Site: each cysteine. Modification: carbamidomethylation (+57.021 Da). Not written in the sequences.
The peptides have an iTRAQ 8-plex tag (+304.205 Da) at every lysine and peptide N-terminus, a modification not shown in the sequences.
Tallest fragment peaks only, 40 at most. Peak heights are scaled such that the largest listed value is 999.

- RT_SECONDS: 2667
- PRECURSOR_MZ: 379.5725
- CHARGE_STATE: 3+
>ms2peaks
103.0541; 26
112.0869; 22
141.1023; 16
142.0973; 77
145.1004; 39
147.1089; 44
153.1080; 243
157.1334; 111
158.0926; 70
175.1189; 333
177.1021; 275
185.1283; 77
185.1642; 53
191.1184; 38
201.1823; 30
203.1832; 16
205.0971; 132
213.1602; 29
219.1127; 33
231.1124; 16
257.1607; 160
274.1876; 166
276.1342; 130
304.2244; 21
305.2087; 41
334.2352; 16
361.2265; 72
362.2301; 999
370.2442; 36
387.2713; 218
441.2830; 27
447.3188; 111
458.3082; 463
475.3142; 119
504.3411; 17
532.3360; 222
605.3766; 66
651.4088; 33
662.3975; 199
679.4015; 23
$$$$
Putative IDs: {"GIGFAIVR": "likely", "GLGFAIVR": "unlikely"}
Neutral mass: 1135.696 Da
Fragment ions for the leading candidate: y1 at 175.1189, y2 at 274.1876, y3 at 387.2713, y4 at 458.3082, y5 at 605.3766, y6 at 662.3975, b1 at 362.2301, b2 at 475.3142, b3 at 532.3360, b4 at 679.4015, y1-NH3 at 158.0926, y2-NH3 at 257.1607, y3-NH3 at 370.2442, y4-NH3 at 441.2830, a1 at 334.2352, a2 at 447.3188, a3 at 504.3411, a4 at 651.4088, internal-AI-CO at 157.1334, internal-GF-CO at 177.1021, internal-AI at 185.1283, internal-IV-CO at 185.1642, internal-FA-CO at 191.1184, internal-GF at 205.0971, internal-IV at 213.1602, internal-FA at 219.1127, internal-GFA at 276.1342, Imm-R-NH3 at 112.0869

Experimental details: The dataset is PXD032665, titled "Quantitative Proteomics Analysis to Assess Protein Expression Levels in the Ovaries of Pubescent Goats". In terms of species, the sample is from Capra hircus. Recorded for this sample: strain: Anhui white goat; material: ovary; itraq mix: prepubertal and pubertal ovaries. The enzyme used for digestion was trypsin. MS/MS acquired on Q Exactive HF.